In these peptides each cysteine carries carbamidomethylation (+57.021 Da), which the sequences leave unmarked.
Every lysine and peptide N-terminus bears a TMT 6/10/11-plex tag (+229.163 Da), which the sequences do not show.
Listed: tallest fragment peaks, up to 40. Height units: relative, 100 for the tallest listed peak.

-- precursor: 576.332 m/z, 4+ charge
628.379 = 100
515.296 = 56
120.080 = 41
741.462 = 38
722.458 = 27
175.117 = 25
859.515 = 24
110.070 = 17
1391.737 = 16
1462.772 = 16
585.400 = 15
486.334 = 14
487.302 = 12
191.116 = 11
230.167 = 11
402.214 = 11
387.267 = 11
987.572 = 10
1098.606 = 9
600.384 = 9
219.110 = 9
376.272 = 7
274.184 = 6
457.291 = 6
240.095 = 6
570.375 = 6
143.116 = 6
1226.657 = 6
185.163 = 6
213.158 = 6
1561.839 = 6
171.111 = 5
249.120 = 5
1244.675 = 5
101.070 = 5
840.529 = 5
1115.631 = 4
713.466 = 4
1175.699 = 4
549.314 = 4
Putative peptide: DGLLIVAFEQQHHVVIVR
Estimated confidence: 99%
Formula: C103[13C]4H173N28[15N]O27; Theoretical neutral mass: 2301.3160 Da; Bonds covered: 16 of 17; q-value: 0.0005
Identified fragments:
101.070: imm(Q)
110.070: imm(H)
120.080: imm(F)
143.116: internal GL-CO
171.111: internal GL
175.117: y1
185.163: internal IV-CO
191.116: internal AF-CO
213.158: internal IV
219.110: internal AF
230.167: cleaved tag
274.184: y2
387.267: y3
402.214: b2
486.334: y4
487.302: a3
515.296: b3
585.400: y5
600.384: a4
628.379: b4
713.466: a5
722.458: y6
741.462: b5
840.529: b6
859.515: y7
987.572: y8
1098.606: y9-NH3
1115.631: y9
1226.657: y10-H2O
1244.675: y10
1391.737: y11
1462.772: y12
1561.839: y13

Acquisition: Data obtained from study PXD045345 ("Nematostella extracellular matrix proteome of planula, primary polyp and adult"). Sample species: Nematostella vectensis. Conditions of this sample: material: decellularized mesoglea (extracellular matrix). The peptides result from digestion with trypsin. Analysis was carried out on Q Exactive.